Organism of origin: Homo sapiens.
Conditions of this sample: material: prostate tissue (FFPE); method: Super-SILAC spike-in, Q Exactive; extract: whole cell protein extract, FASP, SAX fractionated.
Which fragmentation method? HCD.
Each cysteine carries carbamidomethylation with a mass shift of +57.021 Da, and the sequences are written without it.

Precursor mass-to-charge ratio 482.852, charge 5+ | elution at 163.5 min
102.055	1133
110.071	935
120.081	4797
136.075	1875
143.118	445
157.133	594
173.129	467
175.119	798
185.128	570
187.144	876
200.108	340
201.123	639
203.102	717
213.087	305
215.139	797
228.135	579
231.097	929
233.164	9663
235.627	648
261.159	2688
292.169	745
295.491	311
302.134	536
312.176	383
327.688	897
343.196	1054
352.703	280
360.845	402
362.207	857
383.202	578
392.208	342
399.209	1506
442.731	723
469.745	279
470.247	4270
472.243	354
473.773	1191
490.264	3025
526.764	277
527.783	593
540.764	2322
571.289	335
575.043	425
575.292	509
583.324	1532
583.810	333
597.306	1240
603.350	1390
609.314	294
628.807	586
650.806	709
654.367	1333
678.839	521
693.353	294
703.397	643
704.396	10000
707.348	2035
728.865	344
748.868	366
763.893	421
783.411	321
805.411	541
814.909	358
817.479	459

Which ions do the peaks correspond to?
{"175.119": "y1 +R", "312.176": "y2 +H", "399.209": "y3 +S", "200.108": "y3++", "470.247": "y4 +A", "235.627": "y4++", "583.324": "y5 +I", "292.169": "y5++", "654.367": "y6 +A", "327.688": "y6++", "783.411": "y7 +E", "392.208": "y7++", "442.731": "y8++ +T", "295.491": "y8+++", "527.783": "y10++ +GL", "609.314": "y11++ +Y", "201.123": "b2 +LS", "540.764": "b9++", "360.845": "b9+++", "597.306": "b10++ +L", "678.839": "b11++ +Y", "707.348": "b12++ +G", "763.893": "b13++ +L", "383.202": "y7-H2O++", "490.264": "y9-H2O++", "805.411": "b14-H2O++", "173.129": "a2", "302.134": "int(TEA)", "343.196": "int(AIAS)", "102.055": "imm(E)", "110.071": "imm(H)", "136.075": "imm(Y)"}

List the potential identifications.
LSTHYNLHNLYGLTEAIASHR [high, 99%]

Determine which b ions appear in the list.
b2, b9, b10, b11, b12 and b13.

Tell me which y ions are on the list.
y1, y2, y3, y4, y5, y6, y7, y8, y10 and y11.